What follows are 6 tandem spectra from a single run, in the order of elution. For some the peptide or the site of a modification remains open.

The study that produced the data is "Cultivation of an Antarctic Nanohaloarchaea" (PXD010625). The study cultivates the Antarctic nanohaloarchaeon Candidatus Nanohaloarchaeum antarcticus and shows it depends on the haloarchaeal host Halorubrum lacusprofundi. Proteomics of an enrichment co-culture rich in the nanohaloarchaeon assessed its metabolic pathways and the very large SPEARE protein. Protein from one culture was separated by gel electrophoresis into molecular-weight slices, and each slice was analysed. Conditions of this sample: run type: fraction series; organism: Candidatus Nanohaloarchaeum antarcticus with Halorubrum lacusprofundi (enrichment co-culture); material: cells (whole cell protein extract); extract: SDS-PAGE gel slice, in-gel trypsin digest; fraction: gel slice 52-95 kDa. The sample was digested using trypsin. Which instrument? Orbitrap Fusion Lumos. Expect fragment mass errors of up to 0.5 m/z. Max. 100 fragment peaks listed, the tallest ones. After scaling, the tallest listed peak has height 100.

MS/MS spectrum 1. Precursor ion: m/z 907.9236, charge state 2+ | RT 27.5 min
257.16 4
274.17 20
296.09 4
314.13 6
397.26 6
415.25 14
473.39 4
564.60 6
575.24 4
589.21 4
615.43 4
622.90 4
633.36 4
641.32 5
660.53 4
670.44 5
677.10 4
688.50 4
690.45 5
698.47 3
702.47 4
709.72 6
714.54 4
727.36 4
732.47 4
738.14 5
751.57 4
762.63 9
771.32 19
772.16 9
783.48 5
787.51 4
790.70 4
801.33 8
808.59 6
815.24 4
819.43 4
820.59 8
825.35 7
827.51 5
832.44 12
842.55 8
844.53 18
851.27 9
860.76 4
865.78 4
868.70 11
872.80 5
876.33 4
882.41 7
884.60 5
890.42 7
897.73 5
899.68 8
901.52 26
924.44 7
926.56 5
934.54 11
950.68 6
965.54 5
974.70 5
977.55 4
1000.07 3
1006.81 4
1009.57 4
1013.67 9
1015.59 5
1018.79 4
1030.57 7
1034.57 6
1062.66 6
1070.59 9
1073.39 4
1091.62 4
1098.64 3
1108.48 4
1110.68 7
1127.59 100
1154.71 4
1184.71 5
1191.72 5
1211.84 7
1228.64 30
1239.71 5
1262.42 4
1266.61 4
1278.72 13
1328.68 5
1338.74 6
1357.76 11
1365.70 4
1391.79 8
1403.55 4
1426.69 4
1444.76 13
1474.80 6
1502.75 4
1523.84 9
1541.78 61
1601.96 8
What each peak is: y6+ at 690.45; y7+ +P at 787.51; y8+ +G at 844.53; y9+ +E(+57.02) at 1030.57; y10+ +P at 1127.59; y11+ +T at 1228.64; y12+ +E at 1357.76; y13+ +S at 1444.76; y14+ +P at 1541.78; y14++ at 771.32; y15++ +C(+57.02) at 851.27; b2+ +IC(+57.02) at 274.17; b11+ at 1239.71; y8-NH3+ at 827.51; y13-H2O+ at 1426.69; y14-H2O+ at 1523.84; y14-H2O++ at 762.63
Candidate: IC(+57.02)PSETPE(+57.02)GPNC(+57.02)GLVK
Estimated confidence: 0.30
Not ruled out: IC(+57.02)PSETPEGPNC(+57.02)GLVK(+57.02), 0.15
Localization is not certain.

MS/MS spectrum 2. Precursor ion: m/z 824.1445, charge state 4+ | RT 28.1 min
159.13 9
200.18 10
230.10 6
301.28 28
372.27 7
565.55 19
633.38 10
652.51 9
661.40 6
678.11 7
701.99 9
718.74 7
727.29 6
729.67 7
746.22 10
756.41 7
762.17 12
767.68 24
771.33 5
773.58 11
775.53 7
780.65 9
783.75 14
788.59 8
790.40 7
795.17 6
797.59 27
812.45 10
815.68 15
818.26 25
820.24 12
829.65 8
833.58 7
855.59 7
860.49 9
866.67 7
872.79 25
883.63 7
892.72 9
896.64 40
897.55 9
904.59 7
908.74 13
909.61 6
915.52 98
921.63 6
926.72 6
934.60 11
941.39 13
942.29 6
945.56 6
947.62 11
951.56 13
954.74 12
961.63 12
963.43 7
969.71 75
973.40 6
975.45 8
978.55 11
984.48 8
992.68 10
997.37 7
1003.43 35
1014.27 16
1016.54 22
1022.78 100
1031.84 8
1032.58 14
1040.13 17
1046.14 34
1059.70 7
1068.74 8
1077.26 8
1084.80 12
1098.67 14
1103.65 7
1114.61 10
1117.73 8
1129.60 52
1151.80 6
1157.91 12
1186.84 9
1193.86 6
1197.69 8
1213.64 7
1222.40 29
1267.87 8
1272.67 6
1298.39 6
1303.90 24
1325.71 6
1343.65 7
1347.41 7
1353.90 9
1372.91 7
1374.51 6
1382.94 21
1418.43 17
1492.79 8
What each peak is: y3+ +PGK at 301.28; y4+ +A at 372.27; y8+ at 833.58; y9+ +K at 961.63; y11+ +VH at 1197.69; y12+ +Q at 1325.71; y17++ at 954.74; y19++ +PG at 1031.84; y22+++ +FSR at 818.26; y23+++ +Y at 872.79; y25+++ +GA at 915.52; y26+++ +Y at 969.71; y27+++ +T at 1003.43; y29+++ +AG at 1046.14; b2+ +SA at 159.13; b3+ +A at 230.10; b8-H2O+ at 661.40; b20-H2O++ or y29-H2O+++ at 1040.13; y10+ or b21++ at 1098.67
Candidate: SAAGTYGAYFSRPGN(+0.98)GIC(+57.02)HQVHKENFAAPGK
Estimated confidence: 0.90
Not ruled out: SAAGTYGAYFSRPGNGIC(+57.02)HQ(+0.98)VHKENFAAPGK, 0.05
Localization is not certain.

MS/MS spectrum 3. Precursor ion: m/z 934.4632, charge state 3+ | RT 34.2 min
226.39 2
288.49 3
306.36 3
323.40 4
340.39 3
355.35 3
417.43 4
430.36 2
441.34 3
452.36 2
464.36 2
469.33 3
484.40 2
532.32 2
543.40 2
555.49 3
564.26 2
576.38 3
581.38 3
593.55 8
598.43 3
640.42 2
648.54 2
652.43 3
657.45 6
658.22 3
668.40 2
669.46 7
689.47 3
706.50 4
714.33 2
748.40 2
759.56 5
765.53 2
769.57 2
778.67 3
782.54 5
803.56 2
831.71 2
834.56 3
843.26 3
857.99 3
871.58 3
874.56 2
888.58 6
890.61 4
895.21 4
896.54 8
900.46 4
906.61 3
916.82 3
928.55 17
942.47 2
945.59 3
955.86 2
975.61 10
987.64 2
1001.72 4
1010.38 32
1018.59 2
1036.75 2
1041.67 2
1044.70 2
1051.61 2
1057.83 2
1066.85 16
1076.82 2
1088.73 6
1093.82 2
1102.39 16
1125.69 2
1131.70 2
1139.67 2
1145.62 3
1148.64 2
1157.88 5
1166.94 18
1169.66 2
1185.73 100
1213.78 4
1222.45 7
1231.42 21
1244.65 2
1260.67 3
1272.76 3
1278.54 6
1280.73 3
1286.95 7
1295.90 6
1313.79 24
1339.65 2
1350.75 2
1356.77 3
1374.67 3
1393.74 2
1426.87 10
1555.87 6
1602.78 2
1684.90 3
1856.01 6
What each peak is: y3+ +ELR at 417.43; y4+ +D at 532.32; y6+ +NL at 759.56; y7+ +E at 888.58; y8+ +S at 975.61; y9+ +L at 1088.73; y10+ +P at 1185.73; y10++ at 593.55; y11+ +K at 1313.79; y11++ at 657.45; y12+ +I at 1426.87; y13+ +E at 1555.87; y13++ at 778.67; y14+ +E at 1684.90; y14++ at 843.26; y16+ +GN at 1856.01; y17++ +Y at 1010.38; y18++ +I at 1066.85; y19++ +A at 1102.39; y20++ +E at 1166.94; y21++ +E at 1231.42; b3+ +NPQ at 340.39; b4+ +E at 469.33; b5+ +E at 598.43; b6+ +A at 669.46; b7+ +I at 782.54; b8+ +Y at 945.59; b12+ at 1374.67; y7-NH3+ at 871.58; b4-NH3+ at 452.36; b5-NH3+ at 581.38; b6-NH3+ at 652.43; b7-NH3+ at 765.53; a4+ at 441.34
Candidate: NPQEEAIYGNEEIKPLSENLDELR selected as M+1
Estimated confidence: 0.98

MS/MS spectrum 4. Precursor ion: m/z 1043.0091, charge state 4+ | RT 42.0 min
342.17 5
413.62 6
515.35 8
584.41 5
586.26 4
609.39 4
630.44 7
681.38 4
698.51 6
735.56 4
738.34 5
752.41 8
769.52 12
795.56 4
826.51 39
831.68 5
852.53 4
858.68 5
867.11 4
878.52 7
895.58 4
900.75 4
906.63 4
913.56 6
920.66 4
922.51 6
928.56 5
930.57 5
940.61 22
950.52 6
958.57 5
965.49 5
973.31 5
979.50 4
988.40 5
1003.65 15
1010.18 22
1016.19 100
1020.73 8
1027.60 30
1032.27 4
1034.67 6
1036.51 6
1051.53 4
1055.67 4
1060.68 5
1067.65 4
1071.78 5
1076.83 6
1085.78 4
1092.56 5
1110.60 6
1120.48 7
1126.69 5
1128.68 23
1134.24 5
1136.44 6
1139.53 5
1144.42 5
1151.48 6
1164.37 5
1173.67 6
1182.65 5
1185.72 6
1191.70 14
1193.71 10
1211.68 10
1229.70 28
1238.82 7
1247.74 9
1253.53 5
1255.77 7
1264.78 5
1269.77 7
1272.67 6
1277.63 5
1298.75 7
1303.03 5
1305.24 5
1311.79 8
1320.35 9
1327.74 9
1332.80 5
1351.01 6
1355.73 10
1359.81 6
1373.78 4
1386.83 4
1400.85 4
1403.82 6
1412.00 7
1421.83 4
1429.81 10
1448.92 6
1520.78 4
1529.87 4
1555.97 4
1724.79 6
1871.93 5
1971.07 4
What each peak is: y4+ at 515.35; y5+ +D at 630.44; y7+ +PV at 826.51; y8+ +N at 940.61; y9+ +S at 1027.60; y10+ +T at 1128.68; y11+ +T at 1229.70; y13+ +TV at 1429.81; y28++ at 1529.87; b3+ +IDL at 342.17; b6+ +AGN at 584.41; b7+ +N at 698.51; b8+ +A at 769.52; b10+ +PI at 979.50; b25++ at 1320.35; y8-H2O+ at 922.51; b7-NH3+ at 681.38; b8-NH3+ at 752.41; b11-H2O+ at 1092.56; y11-H2O+ or a12+ at 1211.68
Candidate: IDLAGNNAPIMEDIGSSLAEHNDDFVTVTTSNPVDLLNR selected as M+1
Estimated confidence: 0.98

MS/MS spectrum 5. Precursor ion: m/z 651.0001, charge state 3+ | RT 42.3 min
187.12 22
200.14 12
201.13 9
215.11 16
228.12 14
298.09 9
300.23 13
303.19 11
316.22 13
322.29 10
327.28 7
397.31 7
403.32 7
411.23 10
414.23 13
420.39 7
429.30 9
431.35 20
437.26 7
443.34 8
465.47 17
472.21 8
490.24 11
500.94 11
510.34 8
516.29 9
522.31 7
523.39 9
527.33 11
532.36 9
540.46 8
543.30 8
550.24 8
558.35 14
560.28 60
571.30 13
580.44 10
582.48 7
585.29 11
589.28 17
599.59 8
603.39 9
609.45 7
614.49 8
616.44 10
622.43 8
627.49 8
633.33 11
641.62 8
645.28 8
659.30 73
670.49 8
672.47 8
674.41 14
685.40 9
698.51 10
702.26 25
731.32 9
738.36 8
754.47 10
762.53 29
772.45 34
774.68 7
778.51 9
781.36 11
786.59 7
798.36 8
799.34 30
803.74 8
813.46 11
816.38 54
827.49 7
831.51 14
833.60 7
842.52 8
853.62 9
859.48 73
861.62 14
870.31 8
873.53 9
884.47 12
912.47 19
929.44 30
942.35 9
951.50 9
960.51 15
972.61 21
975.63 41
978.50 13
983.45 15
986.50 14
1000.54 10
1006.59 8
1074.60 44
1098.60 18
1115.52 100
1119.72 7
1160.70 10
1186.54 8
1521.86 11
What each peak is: y3+ +GAR at 303.19; y4+ +Q at 431.35; y5+ +E at 560.28; y6+ +V at 659.30; y7+ +L at 772.45; y8+ +S at 859.48; y9+ +L at 972.61; y10+ +F at 1119.72; y14+ at 1521.86; b2+ +DV at 215.11; b3+ +T at 316.22; b4+ +I at 429.30; b5+ +E at 558.35; b8+ +GTD at 831.51; b9+ +F at 978.50; y2-H2O+ at 228.12; y4-NH3+ at 414.23; y5-NH3+ at 543.30; y7-H2O+ at 754.47; y8-NH3+ at 842.52; b3-H2O+ at 298.09; b4-H2O+ at 411.23; b8-H2O+ at 813.46; a2+ at 187.12
Candidate: DVTIEGTDFLSLVEQGAR selected as M+1
Estimated confidence: 0.99

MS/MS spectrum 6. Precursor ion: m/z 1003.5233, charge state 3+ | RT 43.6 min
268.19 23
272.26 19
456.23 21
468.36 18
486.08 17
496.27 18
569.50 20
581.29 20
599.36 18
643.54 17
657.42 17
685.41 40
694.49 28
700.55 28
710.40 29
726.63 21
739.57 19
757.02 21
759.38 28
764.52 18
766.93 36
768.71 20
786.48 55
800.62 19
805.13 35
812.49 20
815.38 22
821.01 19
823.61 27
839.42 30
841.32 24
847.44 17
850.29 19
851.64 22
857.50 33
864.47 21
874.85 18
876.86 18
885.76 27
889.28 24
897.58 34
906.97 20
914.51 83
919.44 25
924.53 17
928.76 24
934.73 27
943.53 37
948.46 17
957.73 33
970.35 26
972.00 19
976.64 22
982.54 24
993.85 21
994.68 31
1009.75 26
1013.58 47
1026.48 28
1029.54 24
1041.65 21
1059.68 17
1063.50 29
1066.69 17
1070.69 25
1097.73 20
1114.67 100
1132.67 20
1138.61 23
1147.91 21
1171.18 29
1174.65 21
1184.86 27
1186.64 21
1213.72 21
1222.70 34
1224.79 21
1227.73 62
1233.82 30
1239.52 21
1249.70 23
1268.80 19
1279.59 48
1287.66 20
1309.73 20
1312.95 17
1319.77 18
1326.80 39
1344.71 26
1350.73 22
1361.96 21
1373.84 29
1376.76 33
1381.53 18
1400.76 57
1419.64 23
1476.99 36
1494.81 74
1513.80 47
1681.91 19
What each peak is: y2+ +PR at 272.26; y6+ at 685.41; y7+ +T at 786.48; y8+ +Q at 914.51; y9+ +V at 1013.58; y10+ +T at 1114.67; y11+ +L at 1227.73; y12+ +V at 1326.80; y14+ +PA at 1494.81; b6+ at 599.36; b8+ +EE at 857.50; b11+ +LTD at 1186.64; b13+ +VD at 1400.76; b14+ +L at 1513.80; b16+ +PA at 1681.91; b7-H2O+ at 710.40; b8-H2O+ at 839.42; y12-NH3+ or y25-H2O++ at 1309.73
Candidate: ELEGGIEELTDVDLPAVLTVQTGLNEPR selected as M+1
Estimated confidence: 0.99